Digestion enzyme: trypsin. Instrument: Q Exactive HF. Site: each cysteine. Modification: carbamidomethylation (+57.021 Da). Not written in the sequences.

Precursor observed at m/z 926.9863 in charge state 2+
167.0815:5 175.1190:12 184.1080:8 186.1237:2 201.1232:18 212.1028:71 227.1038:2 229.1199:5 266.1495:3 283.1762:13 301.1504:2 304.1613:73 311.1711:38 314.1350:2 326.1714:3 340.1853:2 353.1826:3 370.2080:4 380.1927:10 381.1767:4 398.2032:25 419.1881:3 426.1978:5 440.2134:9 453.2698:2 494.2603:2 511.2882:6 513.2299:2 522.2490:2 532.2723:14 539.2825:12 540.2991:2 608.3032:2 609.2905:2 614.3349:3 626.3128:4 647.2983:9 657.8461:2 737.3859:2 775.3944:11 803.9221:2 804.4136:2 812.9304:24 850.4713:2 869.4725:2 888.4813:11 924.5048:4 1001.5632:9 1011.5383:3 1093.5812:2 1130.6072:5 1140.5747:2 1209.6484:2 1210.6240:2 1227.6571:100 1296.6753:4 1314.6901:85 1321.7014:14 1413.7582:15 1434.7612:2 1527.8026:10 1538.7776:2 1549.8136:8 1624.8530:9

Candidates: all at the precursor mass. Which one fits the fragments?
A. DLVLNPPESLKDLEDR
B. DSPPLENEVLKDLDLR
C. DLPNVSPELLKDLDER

C, peptide DLPNVSPELLKDLDER.

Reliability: 99%
Peak annotations:
175.1190  y(1)
304.1613  y(2)
419.1881  y(3)
532.2723  y(4)
647.2983  y(5)
775.3944  y(6)
888.4813  y(7)
1001.5632  y(8)
1130.6072  y(9)
1227.6571  y(10)
614.3349  y(10)²⁺
1314.6901  y(11)
657.8461  y(11)²⁺
1413.7582  y(12)
1527.8026  y(13)
1624.8530  y(14)
812.9304  y(14)²⁺
869.4725  y(15)²⁺
229.1199  b(2)
326.1714  b(3)
440.2134  b(4)
539.2825  b(5)
626.3128  b(6)
1321.7014  b(12)
1549.8136  b(14)
1209.6484  y(10)-H2O
1210.6240  y(10)-NH3
1296.6753  y(11)-H2O
803.9221  y(14)-H2O²⁺
804.4136  y(14)-NH3²⁺
608.3032  b(6)-H2O
609.2905  b(6)-NH3
201.1232  a(2)
511.2882  a(5)
184.1080  int(PN-CO)
212.1028  int(PN)
227.1038  int(PE)
301.1504  int(NVS)
311.1711  int(PNV)
314.1350  int(SPE)
340.1853  int(PEL)
398.2032  int(PNVS)
453.2698  int(PELL)